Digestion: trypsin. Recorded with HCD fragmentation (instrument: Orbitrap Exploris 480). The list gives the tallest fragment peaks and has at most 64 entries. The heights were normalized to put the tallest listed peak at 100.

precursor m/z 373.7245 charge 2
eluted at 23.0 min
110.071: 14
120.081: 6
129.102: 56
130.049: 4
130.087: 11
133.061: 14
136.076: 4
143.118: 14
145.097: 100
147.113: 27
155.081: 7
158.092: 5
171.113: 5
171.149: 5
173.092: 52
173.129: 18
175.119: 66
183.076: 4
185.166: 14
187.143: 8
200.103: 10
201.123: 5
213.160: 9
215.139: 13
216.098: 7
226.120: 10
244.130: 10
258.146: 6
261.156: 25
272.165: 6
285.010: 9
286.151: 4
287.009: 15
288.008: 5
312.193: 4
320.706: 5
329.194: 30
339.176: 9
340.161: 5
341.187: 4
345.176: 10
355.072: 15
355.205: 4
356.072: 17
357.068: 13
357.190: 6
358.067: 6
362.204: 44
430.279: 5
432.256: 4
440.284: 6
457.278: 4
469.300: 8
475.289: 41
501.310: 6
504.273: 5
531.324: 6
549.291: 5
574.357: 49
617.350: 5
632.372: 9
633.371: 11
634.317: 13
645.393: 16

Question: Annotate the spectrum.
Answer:
ion	m/z
y1 +K	147.113
y2 +N	261.156
y3 +T	362.204
y4 +I	475.289
y5 +V	574.357
y6 +A	645.393
b2 +TA	173.092
y1-H2O	129.102
y1-NH3	130.087
y2-NH3	244.130
y3-NH3	345.176
y4-H2O	457.278
b2-H2O	155.081
a2	145.097
internal AV-CO	143.118
internal AV	171.113
internal VI-CO	185.166
internal IT-CO	187.143
internal VI	213.160
internal IT	215.139
internal TN	216.098

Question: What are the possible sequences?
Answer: {"TAVITNK": "99%"}

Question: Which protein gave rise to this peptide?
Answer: Eukaryotic translation initiation factor 3 subunit E-A (eif3ea, Q6DRI1), residues 260 to 266 (shared; other genes: 1).

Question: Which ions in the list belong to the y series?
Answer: y1, y2, y3, y4, y5 and y6.

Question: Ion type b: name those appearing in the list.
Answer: b2.

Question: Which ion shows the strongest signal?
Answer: m/z 145.097 is due to a2, that is, the first 2 residues (TA), charge 1+, minus CO.